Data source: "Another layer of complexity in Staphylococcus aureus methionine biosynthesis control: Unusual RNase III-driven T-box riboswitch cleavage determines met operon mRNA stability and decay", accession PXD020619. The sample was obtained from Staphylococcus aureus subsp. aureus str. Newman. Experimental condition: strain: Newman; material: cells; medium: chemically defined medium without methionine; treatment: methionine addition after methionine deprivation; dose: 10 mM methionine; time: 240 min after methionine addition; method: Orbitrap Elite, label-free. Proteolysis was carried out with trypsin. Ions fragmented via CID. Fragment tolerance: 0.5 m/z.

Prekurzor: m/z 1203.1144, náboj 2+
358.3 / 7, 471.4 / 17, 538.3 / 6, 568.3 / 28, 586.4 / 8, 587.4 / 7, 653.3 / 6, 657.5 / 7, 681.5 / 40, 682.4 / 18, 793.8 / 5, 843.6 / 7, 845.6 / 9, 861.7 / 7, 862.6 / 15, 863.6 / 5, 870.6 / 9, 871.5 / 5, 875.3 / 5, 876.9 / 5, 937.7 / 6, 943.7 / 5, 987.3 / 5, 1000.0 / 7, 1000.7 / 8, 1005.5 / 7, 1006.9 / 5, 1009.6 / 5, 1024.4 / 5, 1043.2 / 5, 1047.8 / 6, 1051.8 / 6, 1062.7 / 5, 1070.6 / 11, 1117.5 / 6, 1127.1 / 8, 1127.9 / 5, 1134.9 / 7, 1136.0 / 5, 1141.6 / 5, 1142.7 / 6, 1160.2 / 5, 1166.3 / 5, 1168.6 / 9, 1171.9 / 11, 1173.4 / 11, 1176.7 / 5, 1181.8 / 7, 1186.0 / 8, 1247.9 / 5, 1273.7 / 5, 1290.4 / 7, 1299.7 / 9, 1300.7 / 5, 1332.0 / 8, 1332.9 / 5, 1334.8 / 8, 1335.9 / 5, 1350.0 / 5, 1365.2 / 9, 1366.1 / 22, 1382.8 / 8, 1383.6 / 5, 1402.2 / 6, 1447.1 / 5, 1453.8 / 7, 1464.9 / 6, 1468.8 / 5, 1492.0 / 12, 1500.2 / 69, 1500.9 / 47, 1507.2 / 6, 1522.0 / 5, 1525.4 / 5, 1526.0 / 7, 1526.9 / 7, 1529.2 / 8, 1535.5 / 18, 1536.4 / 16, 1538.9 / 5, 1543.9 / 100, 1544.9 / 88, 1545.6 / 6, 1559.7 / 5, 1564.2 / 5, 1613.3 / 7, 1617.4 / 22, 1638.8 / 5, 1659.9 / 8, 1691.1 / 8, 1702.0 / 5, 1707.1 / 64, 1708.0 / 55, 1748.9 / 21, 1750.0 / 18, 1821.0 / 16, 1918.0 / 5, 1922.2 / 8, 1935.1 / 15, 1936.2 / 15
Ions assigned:
mz,ion
358.3,y(3)
471.4,y(4)
657.5,y(5)
870.6,y(7)
1070.6,y(9)
1299.7,y(11)
1543.9,y(13)
1707.1,y(14)
586.4,b(6)
862.6,b(8)
1748.9,b(16)
1935.1,b(17)
1526.9,y(13)-NH3
568.3,b(6)-H2O
681.5,b(7)-H2O
1918.0,b(17)-NH3
682.4,b(7)-H2O isotope
863.6,b(8) isotope
871.5,y(7) isotope
1300.7,y(11) isotope
1544.9,y(13) isotope
1708.0,y(14) isotope
1750.0,b(16) isotope
1936.2,b(17) isotope
Match: [Carbamidomethyl]-VAAADTIYPFTQAENVWLPNK
Match confidence: possible, 60%
Also possible: VAAAD[Carbamidomethyl]TIYPFTQAENVWLPNK (unlikely, 5%)
The site of the modification is ambiguous.